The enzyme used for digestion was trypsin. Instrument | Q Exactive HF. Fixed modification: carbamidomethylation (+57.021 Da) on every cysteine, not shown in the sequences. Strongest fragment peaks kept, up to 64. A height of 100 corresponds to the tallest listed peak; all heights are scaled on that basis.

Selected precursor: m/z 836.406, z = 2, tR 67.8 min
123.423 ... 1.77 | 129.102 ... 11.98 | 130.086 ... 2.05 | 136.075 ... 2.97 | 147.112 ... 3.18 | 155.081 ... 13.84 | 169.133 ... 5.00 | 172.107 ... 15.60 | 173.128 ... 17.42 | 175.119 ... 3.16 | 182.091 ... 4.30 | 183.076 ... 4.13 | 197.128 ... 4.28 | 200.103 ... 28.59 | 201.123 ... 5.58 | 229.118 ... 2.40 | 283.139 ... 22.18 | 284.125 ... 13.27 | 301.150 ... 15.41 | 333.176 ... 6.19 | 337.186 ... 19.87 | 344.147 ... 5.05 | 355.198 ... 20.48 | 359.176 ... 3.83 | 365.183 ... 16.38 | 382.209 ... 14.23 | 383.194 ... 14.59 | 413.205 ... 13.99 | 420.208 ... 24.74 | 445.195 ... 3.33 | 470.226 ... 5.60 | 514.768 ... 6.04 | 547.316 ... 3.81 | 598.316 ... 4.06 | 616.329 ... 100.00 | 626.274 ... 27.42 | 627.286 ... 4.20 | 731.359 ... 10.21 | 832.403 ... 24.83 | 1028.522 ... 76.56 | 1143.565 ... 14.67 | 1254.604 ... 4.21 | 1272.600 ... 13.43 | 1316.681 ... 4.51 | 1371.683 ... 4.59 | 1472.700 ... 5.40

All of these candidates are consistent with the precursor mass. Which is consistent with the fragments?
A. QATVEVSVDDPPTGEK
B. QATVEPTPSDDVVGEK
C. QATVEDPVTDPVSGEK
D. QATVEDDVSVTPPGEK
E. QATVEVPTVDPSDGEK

C = QATVEDPVTDPVSGEK. b and y ion matches: 8 for A, 8 for B, 14 for C, 10 for D and 8 for E.

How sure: 99%
Peak identities: 147.112 (y1) | 333.176 (y3) | 420.208 (y4) | 616.329 (y6) | 731.359 (y7) | 832.403 (y8) | 1028.522 (y10) | 514.768 (y10(2+)) | 1143.565 (y11) | 1272.600 (y12) | 1371.683 (y13) | 1472.700 (y14) | 200.103 (b2) | 301.150 (b3) | 129.102 (y1-H2O) | 130.086 (y1-NH3) | 598.316 (y6-H2O) | 1254.604 (y12-H2O) | 182.091 (b2-H2O) | 183.076 (b2-NH3) | 283.139 (b3-H2O) | 284.125 (b3-NH3) | 382.209 (b4-H2O) | 383.194 (b4-NH3) | 626.274 (b6-H2O) | 172.107 (a2) | 169.133 (int. PV-CO) | 173.128 (int. TV-CO) | 197.128 (int. PV) | 201.123 (int. TV) | 229.118 (int. VE) | 344.147 (int. VED) | 413.205 (int. DPVT) | 445.195 (int. TVED) | 470.226 (int. PVSGE)